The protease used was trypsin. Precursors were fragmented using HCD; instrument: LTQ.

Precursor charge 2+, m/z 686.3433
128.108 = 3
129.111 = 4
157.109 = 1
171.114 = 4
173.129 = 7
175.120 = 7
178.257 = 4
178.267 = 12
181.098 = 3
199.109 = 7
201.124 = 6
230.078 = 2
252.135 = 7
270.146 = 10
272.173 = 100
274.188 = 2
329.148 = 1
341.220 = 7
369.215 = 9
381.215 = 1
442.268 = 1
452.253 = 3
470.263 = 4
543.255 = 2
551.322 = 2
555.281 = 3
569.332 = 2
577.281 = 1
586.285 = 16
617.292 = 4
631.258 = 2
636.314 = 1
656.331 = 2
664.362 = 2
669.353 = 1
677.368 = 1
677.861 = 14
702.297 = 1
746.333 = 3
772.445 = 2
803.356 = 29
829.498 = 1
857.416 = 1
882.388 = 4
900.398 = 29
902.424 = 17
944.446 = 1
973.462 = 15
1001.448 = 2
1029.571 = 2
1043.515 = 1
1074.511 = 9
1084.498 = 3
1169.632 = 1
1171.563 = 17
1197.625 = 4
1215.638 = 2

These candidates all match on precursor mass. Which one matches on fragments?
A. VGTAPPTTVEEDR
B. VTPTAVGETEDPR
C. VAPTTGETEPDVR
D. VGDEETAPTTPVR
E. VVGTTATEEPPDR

Result: B, VTPTAVGETEDPR. Count of matched b and y ions: 2 for A, 13 for B, 7 for C, 6 for D and 1 for E.

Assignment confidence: 99%
Peak identities: 157.109 is y1-H2O; 171.114 is internal AV; 173.129 is a2; 175.120 is y1; 181.098 is internal TP-H2O; 199.109 is internal TP; 201.124 is b2; 252.135 is internal PTA-H2O; 270.146 is internal PTA; 272.173 is y2; 369.215 is internal PTAV; 381.215 is b4-H2O; 442.268 is a5; 452.253 is b5-H2O; 470.263 is b5; 551.322 is b6-H2O; 555.281 is internal PTAVGE; 569.332 is b6; 577.281 is y11-H2O++; 586.285 is y11++; 617.292 is y5; 746.333 is y6; 803.356 is y7; 902.424 is y8; 973.462 is y9; 1074.511 is y10; 1171.563 is y11